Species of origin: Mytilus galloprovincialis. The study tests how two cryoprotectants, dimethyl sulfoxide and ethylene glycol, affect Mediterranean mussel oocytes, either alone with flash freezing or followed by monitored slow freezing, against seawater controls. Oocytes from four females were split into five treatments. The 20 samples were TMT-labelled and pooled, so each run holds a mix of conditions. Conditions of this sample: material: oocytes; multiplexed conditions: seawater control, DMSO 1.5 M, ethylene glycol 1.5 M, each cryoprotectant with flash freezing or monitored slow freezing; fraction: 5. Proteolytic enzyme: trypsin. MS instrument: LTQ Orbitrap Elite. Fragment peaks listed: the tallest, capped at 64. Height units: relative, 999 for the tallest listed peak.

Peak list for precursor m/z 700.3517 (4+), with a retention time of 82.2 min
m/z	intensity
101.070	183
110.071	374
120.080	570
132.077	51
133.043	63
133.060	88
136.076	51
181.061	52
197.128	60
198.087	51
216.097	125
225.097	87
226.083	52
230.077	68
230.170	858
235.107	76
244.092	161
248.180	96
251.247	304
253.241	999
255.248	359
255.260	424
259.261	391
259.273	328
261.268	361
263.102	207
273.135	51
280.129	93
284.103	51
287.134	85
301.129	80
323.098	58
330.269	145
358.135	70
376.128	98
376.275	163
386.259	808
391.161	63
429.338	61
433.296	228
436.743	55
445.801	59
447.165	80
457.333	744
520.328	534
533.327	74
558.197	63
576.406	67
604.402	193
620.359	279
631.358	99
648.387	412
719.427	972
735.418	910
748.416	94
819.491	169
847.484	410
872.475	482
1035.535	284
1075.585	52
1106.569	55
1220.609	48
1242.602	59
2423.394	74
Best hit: VK[TMT6plex]FDQIDNQC[Carbamidomethyl]TNAYHSQSGK[TMT6plex], probability 99%
PTMs: a TMT 6/10/11-plex tag on K2, carbamidomethylation on C10 and a TMT 6/10/11-plex tag on K20; Formula: C114[13C]8H190N32[15N]2O39S; Monoisotopic mass: 2797.3859 Da; Precursor error: -2.9 ppm; Explained intensity: 65%; Backbone bonds with an ion: 13 of 19; Protein match: Uncharacterized protein (MGAL_10B060635, A0A8B6GB76); Organism: Mytilus galloprovincialis; Precursor neutral mass: 2797.378 Da
Ions assigned: 101.070: imm. Q, 110.071: imm. H, 120.080: imm. F, 133.043: imm. C(cam), 136.076: imm. Y, 198.087: internal TN-H2O, 216.097: internal TN, 225.097: internal HS, 230.077: internal DN, 230.170: tag ion, 235.107: internal AY, 244.092: internal DQ, 263.102: internal FD, 273.135: internal YH-CO, 287.134: internal TNA, 301.129: internal YH, 358.135: internal DNQ, 376.128: internal C[Carbamidomethyl]TN, 376.275: y1, 391.161: internal FDQ, 429.338: a2, 433.296: y2, 436.743: y6 2+, 447.165: internal C[Carbamidomethyl]TNA, 457.333: b2, 520.328: y3, 576.406: a3, 604.402: b3, 620.359: internal K[TMT6plex]FD, 631.358: y4-NH3, 648.387: y4, 719.427: b4, 735.418: y5, 748.416: internal K[TMT6plex]FDQ, 819.491: a5, 847.484: b5, 872.475: y6, 1035.535: y7, 1106.569: y8, 1220.609: y9